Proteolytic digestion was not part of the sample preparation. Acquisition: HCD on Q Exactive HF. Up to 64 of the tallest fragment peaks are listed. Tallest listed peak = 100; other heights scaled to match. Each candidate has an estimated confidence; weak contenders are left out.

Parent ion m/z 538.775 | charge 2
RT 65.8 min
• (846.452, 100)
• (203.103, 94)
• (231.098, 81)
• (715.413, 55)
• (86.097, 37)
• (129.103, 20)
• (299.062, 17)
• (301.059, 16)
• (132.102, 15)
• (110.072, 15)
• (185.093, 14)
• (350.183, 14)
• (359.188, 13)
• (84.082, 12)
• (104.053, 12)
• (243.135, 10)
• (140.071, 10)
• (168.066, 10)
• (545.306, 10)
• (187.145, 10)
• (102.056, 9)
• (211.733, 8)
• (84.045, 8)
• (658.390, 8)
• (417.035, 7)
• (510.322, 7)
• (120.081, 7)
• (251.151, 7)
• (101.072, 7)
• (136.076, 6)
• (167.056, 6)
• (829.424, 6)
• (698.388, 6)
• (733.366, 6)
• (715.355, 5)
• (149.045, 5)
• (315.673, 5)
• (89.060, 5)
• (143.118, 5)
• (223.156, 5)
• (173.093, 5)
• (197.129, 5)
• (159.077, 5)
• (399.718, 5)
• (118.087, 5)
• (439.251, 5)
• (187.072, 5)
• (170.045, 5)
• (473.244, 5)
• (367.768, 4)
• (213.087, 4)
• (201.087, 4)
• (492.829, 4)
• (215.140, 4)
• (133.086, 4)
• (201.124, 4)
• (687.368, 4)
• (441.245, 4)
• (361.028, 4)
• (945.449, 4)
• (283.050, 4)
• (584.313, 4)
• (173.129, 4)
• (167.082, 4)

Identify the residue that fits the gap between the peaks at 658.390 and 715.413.
Delta = 57.023; match: glycine (G) (residue mass 57.021).

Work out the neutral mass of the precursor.
Applying (m/z − 1.00728) × 2 yields 1075.535 Da.

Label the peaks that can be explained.
84.045 -> imm(E-H2O); 86.097 -> imm(L/I); 101.072 -> imm(Q); 102.056 -> imm(E); 104.053 -> imm(M); 132.102 -> y1; 203.103 -> a2; 213.087 -> b2-H2O; 231.098 -> b2; 243.135 -> y2-NH3; 545.306 -> y4; 658.390 -> y5; 698.388 -> y6-NH3; 715.413 -> y6; 829.424 -> y7-NH3; 846.452 -> y7; 945.449 -> b8

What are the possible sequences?
TEMGLREQL [0.99]

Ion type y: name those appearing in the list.
y1, y4, y5, y6 and y7.